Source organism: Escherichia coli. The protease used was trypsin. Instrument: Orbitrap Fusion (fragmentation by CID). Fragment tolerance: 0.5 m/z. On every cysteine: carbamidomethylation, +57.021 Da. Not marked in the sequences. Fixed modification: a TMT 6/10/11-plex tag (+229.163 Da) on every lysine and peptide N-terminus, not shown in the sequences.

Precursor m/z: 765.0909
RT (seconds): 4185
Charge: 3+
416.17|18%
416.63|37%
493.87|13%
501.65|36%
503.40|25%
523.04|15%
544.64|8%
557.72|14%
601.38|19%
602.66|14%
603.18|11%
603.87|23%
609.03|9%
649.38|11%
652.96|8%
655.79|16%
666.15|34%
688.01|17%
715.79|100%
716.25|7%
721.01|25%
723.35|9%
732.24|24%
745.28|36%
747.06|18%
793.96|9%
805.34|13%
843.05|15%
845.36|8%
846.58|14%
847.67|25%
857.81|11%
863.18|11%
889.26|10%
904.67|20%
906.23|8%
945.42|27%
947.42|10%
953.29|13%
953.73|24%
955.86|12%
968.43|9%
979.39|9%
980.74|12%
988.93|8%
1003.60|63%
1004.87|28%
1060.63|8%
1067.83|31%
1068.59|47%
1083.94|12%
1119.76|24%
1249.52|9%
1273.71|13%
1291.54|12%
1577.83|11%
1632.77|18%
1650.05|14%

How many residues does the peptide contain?
It has 16 residues.

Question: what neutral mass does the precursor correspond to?
2292.251 Da, from (m/z − 1.00728) × 3.

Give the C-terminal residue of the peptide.
Arginine, symbol R.

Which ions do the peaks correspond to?
601.38 [y5], 1291.54 [y11], 732.24 [y13²⁺], 968.43 [y15²⁺], 416.63 [b3²⁺], 501.65 [b5²⁺], 609.03 [b7²⁺], 715.79 [b9²⁺], 904.67 [b12²⁺], 1003.60 [b14²⁺], 845.36 [y7-H2O], 649.38 [b8-H2O²⁺], 1577.83 [y14 or b10]

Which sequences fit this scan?
EKDGNITVDFDDVVIR
Conf.: confident, 99%
Alternatives: none

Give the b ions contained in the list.
b3, b5, b7, b9, b12 and b14.